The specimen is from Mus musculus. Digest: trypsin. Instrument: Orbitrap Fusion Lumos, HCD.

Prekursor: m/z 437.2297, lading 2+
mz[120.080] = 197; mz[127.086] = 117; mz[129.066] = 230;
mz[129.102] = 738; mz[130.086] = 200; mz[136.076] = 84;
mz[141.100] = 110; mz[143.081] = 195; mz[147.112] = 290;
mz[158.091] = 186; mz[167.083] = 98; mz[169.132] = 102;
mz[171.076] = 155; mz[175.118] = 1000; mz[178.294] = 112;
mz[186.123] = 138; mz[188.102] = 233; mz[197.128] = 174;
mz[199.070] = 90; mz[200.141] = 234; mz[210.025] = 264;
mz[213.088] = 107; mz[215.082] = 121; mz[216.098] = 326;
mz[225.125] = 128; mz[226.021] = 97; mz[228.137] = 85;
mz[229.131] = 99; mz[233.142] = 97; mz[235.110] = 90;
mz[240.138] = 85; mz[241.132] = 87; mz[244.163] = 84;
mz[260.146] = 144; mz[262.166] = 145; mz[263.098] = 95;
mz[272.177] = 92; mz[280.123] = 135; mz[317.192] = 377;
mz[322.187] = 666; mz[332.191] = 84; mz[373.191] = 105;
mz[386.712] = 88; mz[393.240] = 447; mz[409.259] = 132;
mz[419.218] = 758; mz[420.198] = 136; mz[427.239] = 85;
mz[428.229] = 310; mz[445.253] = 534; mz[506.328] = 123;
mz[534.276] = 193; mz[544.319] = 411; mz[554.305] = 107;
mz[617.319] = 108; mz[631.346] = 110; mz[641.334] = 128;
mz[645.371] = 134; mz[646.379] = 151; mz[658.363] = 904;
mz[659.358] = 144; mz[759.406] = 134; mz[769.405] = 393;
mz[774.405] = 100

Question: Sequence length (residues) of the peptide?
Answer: The peptide has 8 residues.

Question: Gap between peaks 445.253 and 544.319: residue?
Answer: The interval measures 99.066 and matches valine (V), residue mass 99.068.

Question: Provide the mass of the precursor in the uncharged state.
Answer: Evaluating 2 × (m/z − 1.00728) gives 872.445 Da.

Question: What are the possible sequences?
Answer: NTNVQAAR (confidence 0.99)

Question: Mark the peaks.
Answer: 158.091 -> y1-NH3, 175.118 -> y1, 188.102 -> a2, 199.070 -> b2-NH3, 216.098 -> b2, 229.131 -> y2-NH3, 317.192 -> y3, 427.239 -> y4-H2O, 428.229 -> p-H2O++, 445.253 -> y4, 544.319 -> y5, 641.334 -> y6-NH3, 658.363 -> y6, 759.406 -> y7

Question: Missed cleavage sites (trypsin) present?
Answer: None were missed.